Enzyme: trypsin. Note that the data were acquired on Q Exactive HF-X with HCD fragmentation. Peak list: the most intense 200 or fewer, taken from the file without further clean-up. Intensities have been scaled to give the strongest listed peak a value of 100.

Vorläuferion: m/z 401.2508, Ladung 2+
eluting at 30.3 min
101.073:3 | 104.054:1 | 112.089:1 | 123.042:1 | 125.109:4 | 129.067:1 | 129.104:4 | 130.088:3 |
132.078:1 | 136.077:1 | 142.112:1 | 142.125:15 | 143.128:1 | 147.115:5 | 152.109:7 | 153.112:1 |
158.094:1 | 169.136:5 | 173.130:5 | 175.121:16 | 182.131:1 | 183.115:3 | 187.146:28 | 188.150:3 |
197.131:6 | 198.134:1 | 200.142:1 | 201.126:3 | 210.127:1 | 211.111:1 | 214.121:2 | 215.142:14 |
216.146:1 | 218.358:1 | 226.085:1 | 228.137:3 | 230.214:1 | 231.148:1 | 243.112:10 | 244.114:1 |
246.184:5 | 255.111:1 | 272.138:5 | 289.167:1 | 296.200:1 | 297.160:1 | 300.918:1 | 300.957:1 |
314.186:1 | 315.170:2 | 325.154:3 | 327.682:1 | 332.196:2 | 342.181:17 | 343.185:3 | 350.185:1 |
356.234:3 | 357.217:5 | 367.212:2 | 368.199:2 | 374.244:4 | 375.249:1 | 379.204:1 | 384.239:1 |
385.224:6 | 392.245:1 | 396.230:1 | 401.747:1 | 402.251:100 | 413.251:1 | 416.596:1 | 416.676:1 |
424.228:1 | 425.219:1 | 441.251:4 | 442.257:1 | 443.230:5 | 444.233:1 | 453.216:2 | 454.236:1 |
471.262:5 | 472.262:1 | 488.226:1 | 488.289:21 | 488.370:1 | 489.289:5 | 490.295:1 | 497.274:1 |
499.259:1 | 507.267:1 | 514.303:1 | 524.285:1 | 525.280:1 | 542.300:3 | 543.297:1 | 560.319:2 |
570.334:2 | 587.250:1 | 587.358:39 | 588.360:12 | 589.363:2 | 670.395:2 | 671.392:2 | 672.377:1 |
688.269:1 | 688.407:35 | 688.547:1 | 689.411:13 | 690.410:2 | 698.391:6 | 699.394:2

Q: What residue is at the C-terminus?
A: Lysine, symbol K.

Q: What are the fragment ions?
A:
m/z 147.115: y(1) +K
m/z 246.184: y(2) +V
m/z 374.244: y(3) +Q
m/z 488.289: y(4) +N
m/z 587.358: y(5) +V
m/z 688.407: y(6) +T
m/z 215.142: b(2) +LT
m/z 129.104: y(1)-H2O
m/z 130.088: y(1)-NH3
m/z 356.234: y(3)-H2O
m/z 357.217: y(3)-NH3
m/z 471.262: y(4)-NH3
m/z 570.334: y(5)-NH3
m/z 670.395: y(6)-H2O
m/z 197.131: b(2)-H2O
m/z 296.200: b(3)-H2O
m/z 187.146: a(2)
m/z 392.245: p-H2O^2+
m/z 173.130: internal-TV-CO
m/z 183.115: internal-TV-H2O
m/z 200.142: internal-QV-CO
m/z 201.126: internal-TV
m/z 214.121: internal-VN
m/z 228.137: internal-QV
m/z 243.112: internal-NQ
m/z 297.160: internal-TVN-H2O
m/z 315.170: internal-TVN
m/z 342.181: internal-VNQ
m/z 441.251: internal-VNQV
m/z 443.230: internal-TVNQ
m/z 101.073: imm Q
m/z 188.150: a(2) 13C
m/z 198.134: b(2)-H2O 13C
m/z 216.146: b(2) 13C
m/z 244.114: internal-NQ 13C
m/z 343.185: internal-VNQ 13C
m/z 375.249: y(3) 13C
m/z 442.257: internal-VNQV 13C
m/z 444.233: internal-TVNQ 13C
m/z 472.262: y(4)-NH3 13C
m/z 489.289: y(4) 13C
m/z 490.295: y(4) 13C2
m/z 588.360: y(5) 13C
m/z 589.363: y(5) 13C2
m/z 671.392: y(6)-H2O 13C
m/z 689.411: y(6) 13C
m/z 690.410: y(6) 13C2

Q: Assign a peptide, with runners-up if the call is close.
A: LTVNQVK 0.99

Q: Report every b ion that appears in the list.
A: b2.